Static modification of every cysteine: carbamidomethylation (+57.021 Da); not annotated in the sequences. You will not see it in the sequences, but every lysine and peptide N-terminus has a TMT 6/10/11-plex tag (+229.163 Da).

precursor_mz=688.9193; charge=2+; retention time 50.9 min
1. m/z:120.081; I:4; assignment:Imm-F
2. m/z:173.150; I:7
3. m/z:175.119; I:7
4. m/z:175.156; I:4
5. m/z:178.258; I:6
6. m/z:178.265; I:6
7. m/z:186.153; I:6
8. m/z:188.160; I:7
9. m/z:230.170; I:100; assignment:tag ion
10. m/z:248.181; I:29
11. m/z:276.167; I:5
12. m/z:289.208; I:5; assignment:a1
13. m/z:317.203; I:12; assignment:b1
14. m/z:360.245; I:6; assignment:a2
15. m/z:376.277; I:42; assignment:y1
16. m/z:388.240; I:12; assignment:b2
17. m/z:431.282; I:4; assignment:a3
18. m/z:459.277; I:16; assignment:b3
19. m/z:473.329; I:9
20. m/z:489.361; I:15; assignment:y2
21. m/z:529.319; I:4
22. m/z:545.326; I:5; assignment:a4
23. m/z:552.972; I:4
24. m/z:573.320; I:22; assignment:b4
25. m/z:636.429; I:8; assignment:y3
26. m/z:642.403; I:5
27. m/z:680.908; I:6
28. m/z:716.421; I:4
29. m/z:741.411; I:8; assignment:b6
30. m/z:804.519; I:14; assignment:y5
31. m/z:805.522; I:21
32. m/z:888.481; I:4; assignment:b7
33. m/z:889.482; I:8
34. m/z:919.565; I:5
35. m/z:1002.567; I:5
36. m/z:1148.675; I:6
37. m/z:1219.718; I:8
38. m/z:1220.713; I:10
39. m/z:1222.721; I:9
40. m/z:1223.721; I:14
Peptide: SAANPAFLK
P(correct): 99%
Other candidates: n/a
PTMs: only the fixed ones
Matched intensity: 59%
Measured neutral mass: 1375.824 Da
Residues the ladder does not order: P5-A6

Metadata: Sample organism: Cricetulus griseus. The sample: tmt channels: CHO-K1-IgG cells, CHL-YN-IgG cells, lung tissue (triplicates); fraction: 12. Proteolysis was carried out with trypsin. Fragmentation: HCD; instrument: Orbitrap Fusion Lumos.